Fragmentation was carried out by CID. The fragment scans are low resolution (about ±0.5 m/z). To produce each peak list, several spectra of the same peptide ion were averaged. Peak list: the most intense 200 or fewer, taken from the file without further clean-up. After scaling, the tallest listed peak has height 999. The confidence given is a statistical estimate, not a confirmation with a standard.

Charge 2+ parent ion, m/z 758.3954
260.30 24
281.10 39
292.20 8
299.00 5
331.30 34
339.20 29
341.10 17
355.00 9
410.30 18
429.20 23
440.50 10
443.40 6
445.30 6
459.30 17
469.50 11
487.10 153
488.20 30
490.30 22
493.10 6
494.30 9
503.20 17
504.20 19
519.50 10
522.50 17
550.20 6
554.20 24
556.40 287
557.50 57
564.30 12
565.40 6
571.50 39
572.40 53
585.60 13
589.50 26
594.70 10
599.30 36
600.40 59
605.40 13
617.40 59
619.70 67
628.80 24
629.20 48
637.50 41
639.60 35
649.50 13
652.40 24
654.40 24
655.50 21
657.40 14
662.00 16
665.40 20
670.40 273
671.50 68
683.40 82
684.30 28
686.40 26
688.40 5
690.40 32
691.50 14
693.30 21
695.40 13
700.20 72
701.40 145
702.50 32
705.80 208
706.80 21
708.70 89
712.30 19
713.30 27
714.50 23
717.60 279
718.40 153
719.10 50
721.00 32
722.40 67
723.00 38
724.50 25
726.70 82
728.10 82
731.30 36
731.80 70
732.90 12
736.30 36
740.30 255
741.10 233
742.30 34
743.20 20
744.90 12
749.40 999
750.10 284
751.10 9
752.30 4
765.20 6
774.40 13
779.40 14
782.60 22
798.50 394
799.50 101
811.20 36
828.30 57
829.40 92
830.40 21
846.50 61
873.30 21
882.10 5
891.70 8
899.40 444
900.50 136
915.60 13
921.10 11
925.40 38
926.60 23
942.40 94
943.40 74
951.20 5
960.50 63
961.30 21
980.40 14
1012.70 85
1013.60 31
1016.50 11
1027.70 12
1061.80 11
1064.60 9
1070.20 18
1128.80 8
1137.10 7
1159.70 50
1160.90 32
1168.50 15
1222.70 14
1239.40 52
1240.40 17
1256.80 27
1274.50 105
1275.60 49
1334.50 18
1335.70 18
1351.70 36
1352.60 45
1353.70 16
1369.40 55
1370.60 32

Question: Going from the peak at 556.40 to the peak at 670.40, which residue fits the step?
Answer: It works out to 114.00, which fits asparagine (N) (residue mass 114.04).

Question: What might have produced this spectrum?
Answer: QIDM(+15.99)LTGANPQALK
Confidence: 0.99

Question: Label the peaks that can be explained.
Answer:
260.30: y2
331.30: y3
339.20: b3-18
487.10: b4-17
488.20: b4-17+i
556.40: y5
557.50: y5+i
599.30: b5-18
600.40: b5-17
617.40: b5
652.40: y6-18
670.40: y6
671.50: y6+i
690.40: a6
701.40: b6-17
702.50: b6-17+i
724.50: y7-17
749.40: p-18^2
798.50: y8
799.50: y8+i
829.40: b8-17
830.40: b8-17+i
846.50: b8
899.40: y9
900.50: y9+i
942.40: b9-18
960.50: b9
1012.70: y10
1013.60: y10+i
1159.70: y11
1274.50: y12
1275.60: y12+i
1351.70: b13-18
1352.60: b13-17
1353.70: b13-17+i

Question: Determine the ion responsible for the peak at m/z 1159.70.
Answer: The annotation at m/z 1159.70 is y11, which stands for the last 11 residues (MLTGANPQALK), charge 1+.

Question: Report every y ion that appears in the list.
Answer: y2, y3, y5, y6, y8, y9, y10, y11 and y12.